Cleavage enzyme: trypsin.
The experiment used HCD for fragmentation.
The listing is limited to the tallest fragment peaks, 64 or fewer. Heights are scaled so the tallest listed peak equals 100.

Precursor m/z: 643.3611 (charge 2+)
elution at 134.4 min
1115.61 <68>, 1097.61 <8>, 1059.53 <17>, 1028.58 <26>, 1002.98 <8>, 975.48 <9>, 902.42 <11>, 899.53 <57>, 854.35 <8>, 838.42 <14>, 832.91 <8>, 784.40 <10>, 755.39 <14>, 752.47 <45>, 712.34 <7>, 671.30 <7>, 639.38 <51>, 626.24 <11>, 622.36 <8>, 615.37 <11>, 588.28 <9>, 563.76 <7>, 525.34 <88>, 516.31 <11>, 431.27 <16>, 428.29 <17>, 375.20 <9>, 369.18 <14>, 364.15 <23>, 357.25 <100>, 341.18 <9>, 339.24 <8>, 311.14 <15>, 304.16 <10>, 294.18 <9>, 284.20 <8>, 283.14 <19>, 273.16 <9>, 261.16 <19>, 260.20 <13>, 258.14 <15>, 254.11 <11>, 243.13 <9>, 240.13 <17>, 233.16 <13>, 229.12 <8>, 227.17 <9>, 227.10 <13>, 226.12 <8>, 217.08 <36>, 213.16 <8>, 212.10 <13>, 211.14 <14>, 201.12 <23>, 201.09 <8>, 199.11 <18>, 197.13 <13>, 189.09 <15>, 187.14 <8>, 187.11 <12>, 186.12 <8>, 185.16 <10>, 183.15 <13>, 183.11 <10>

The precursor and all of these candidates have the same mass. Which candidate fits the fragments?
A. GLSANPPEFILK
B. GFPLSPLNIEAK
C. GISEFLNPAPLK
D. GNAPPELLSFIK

Pick C, GISEFLNPAPLK. Compare the matched b and y ions: 4 for A, 0 for B, 10 for C and 1 for D.

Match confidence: 99%
Peak labels:
ion	m/z
internal IS-H2O	183.11
internal PL-CO	183.15
internal SE-CO	189.09
internal IS	201.12
internal PL	211.14
internal NP	212.10
internal SE	217.08
internal FL-CO	233.16
b3-H2O	240.13
b3	258.14
y2	260.20
internal FL	261.16
internal NPA	283.14
y3-H2O	339.24
y3	357.25
internal SEF	364.15
b4-H2O	369.18
internal FLN	375.20
y4	428.29
y5	525.34
y6-NH3	622.36
y6	639.38
y7	752.47
y8	899.53
y9	1028.58
y10-H2O	1097.61
y10	1115.61